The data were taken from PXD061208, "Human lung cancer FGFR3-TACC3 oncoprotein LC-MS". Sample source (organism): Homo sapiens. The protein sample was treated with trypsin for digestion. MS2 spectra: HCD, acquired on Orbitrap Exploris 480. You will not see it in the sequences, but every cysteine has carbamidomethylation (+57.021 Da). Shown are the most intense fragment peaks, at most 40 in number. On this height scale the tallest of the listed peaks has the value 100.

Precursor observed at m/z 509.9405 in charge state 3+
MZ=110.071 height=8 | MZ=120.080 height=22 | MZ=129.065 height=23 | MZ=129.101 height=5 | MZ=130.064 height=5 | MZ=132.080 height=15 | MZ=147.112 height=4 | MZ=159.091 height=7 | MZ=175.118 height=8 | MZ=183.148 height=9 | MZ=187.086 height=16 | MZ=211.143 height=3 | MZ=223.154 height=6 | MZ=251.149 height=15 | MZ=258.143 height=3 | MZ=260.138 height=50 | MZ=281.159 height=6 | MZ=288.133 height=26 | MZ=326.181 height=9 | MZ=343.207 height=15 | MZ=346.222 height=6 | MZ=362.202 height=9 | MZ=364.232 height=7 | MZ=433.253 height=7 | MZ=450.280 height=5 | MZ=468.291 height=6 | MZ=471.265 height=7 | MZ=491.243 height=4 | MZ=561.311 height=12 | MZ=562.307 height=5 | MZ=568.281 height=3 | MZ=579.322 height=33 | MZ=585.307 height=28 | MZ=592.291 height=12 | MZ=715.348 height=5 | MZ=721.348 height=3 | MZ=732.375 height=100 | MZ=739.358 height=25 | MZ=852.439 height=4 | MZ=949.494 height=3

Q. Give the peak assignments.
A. y1 +K at 147.112, y3 +SQ at 362.202, y4 +E at 491.243, y5 +T at 592.291, y6 +F at 739.358, y7 +L at 852.439, y8 +P at 949.494, b2 +HL at 251.149, b3 +L at 364.232, b5 +SQ at 579.322, y1-H2O at 129.101, y2-NH3 at 258.143, y5-NH3++ at 288.133, y6-H2O at 721.348, b3-H2O at 346.222, b4-H2O at 433.253, b5-H2O at 561.311, b5-H2O++ at 281.159, a2 at 223.154, int. PL-CO at 183.148, int. PL at 211.143, imm H at 110.071, imm F at 120.080

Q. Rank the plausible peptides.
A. HLLSQPLFTESQK
Assignment confidence: 99%